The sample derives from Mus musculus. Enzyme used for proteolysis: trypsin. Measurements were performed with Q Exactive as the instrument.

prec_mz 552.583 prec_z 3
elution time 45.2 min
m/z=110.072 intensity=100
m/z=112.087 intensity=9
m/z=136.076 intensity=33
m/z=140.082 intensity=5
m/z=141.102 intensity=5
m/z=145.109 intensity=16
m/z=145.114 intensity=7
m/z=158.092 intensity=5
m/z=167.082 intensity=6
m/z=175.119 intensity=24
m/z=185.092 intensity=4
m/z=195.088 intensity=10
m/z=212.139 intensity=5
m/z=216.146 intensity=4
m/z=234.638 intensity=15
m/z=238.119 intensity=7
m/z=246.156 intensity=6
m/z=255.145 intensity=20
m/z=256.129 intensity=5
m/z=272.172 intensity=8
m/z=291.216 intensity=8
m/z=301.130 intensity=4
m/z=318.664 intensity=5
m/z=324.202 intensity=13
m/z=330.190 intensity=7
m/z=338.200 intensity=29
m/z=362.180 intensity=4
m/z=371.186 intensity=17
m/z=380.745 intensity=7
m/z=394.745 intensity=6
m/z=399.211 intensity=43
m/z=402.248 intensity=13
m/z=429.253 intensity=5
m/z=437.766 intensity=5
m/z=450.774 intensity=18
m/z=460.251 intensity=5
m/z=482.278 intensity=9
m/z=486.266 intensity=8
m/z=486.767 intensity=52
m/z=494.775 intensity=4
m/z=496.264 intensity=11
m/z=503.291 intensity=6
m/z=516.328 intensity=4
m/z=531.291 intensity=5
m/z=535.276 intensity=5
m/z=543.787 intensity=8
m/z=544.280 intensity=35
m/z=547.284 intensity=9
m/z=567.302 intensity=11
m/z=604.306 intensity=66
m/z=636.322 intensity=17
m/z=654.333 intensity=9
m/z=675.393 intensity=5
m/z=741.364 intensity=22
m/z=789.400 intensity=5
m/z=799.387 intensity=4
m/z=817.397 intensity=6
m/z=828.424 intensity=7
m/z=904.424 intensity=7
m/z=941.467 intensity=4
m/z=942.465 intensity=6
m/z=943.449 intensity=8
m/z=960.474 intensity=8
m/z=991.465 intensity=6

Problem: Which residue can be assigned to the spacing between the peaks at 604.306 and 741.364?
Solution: Observed 137.058, residue mass 137.059, matched to histidine (H).

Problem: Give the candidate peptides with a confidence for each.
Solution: [iTRAQ4plex]-AGGS[Phospho]PASYHGSTSPR (99%)

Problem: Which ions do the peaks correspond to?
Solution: y1 = 175.119, y2 = 272.172, y4 = 460.251, y5 = 547.284, y6 = 604.306, y7 = 741.364, y7 2+ = 371.186, y8 = 904.424, y9 = 991.465, b1 = 216.146, b3 = 330.190, y1-NH3 = 158.092, y2-NH3 = 255.145, y7-H2O 2+ = 362.180, b4-H3PO4 = 399.211, b5-H3PO4 = 496.264, b6-H3PO4 = 567.302, b7-H3PO4 = 654.333, b8-H3PO4 = 817.397, int. SP-H2O = 167.082, int. SP = 185.092, int. HG = 195.088, int. PAS-H2O = 238.119, int. PAS = 256.129, int. YH = 301.130, H immonium = 110.072, R-NH3 immonium = 112.087, Y immonium = 136.076, whole tag = 145.109

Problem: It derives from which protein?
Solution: Epsin-2 (Epn2, Q8CHU3), residues 189 to 203.

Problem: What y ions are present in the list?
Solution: y1, y2, y4, y5, y6, y7, y8 and y9.

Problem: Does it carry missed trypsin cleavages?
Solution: No.

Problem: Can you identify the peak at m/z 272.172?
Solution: m/z 272.172 is assigned as y2, that is, the last 2 residues (PR), charge 1+.